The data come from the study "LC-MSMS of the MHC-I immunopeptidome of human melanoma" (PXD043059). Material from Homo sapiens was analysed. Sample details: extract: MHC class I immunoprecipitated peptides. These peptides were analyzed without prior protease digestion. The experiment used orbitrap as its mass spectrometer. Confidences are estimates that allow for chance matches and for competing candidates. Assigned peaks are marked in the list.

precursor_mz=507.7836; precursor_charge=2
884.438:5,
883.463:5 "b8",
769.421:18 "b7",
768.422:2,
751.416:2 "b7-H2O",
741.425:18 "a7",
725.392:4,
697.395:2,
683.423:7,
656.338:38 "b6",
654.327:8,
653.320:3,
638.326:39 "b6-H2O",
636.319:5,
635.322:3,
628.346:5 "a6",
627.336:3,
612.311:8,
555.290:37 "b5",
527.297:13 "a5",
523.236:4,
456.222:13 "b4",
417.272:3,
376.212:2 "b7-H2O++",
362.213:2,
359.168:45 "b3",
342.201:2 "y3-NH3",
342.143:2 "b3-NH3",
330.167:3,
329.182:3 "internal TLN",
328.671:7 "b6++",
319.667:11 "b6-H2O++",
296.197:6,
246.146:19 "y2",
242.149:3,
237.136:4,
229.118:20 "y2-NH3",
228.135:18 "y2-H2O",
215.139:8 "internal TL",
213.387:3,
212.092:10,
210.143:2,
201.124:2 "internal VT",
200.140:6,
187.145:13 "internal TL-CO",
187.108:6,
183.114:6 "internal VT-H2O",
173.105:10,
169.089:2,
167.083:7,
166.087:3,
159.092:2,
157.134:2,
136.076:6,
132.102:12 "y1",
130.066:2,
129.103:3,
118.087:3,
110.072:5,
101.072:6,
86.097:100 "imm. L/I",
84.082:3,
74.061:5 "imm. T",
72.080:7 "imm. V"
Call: RSDPVTLNL
P(correct): 99%
Other candidates: none close
Modifications: none | Calculated mass: 1013.5506 Da | Mass error: +2.1 ppm | Intensity explained: 75% | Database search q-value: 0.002 | Precursor neutral mass: 1013.553 Da | Residues whose order the peaks leave open: R1-D3